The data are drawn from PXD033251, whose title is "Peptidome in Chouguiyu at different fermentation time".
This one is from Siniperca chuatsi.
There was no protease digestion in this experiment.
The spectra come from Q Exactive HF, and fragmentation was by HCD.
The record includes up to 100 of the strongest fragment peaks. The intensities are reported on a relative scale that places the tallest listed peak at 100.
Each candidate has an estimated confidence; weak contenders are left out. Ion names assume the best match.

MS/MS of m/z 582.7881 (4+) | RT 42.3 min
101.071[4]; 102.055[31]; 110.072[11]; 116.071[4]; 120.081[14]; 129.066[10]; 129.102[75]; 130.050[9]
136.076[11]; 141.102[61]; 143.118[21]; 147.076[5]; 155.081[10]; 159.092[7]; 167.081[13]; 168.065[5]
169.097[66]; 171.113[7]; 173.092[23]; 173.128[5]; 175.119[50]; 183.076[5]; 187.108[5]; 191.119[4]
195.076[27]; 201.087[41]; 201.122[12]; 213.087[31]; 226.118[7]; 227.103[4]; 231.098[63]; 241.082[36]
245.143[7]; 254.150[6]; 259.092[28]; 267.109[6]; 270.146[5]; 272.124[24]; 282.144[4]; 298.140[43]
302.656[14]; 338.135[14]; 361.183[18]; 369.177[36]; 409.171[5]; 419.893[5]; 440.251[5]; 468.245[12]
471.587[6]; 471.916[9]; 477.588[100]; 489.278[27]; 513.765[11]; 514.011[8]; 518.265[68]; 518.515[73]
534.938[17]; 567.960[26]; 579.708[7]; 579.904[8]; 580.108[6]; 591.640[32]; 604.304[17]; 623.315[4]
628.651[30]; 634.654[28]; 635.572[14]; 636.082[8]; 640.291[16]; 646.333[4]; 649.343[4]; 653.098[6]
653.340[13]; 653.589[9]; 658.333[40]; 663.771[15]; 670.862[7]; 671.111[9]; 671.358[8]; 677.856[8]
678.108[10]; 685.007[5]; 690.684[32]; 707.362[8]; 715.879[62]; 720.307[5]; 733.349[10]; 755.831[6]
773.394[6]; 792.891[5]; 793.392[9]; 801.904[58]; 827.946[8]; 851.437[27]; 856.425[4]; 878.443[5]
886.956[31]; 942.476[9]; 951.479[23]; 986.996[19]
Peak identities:
| m/z | ion |
|---|---|
| 175.119 | y1 +R |
| 361.183 | y3 +AD |
| 489.278 | y4 +K |
| 245.143 | y4^2 |
| 604.304 | y5 +D |
| 302.656 | y5^2 |
| 733.349 | y6 +E |
| 715.879 | y11^2 |
| 477.588 | y11^3 |
| 773.394 | y12^2 +D |
| 801.904 | y13^2 +G |
| 534.938 | y13^3 |
| 851.437 | y14^2 +V |
| 567.960 | y14^3 |
| 886.956 | y15^2 +A |
| 591.640 | y15^3 |
| 951.479 | y16^2 +E |
| 634.654 | y16^3 |
| 986.996 | y17^2 +A |
| 658.333 | y17^3 |
| 690.684 | y18^3 +P |
| 518.265 | y18^4 |
| 259.092 | b2 +EE |
| 707.362 | y11-NH3^2 |
| 792.891 | y13-H2O^2 |
| 793.392 | y13-NH3^2 |
| 878.443 | y15-NH3^2 |
| 241.082 | b2-H2O |
| 338.135 | b3-H2O |
| 409.171 | b4-H2O |
| 102.055 | a1 |
| 231.098 | a2 |
| 141.102 | int. PA-CO |
| 143.118 | int. AV-CO |
| 169.097 | int. PA |
| 171.113 | int. AV |
| 173.092 | int. AE-CO |
| 183.076 | int. AE-H2O |
| 201.087 | int. AE |
| 227.103 | int. EP |
| 272.124 | int. AEA |
| 298.140 | int. EPA |
| 369.177 | int. PAEA |
| 468.245 | int. PAEAV |
| 159.092 | imm. W |
| 518.515 | y18^4 M+1 |
Proposed sequence: EEPAEAVGDWRKNIEDKADR
Conf.: secure
Runners-up: -
Elemental formula: C98H154N30O36
Intensity explained: 71%
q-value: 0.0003
Source protein: Troponin I (B9VJM2)
Protein positions: 145-164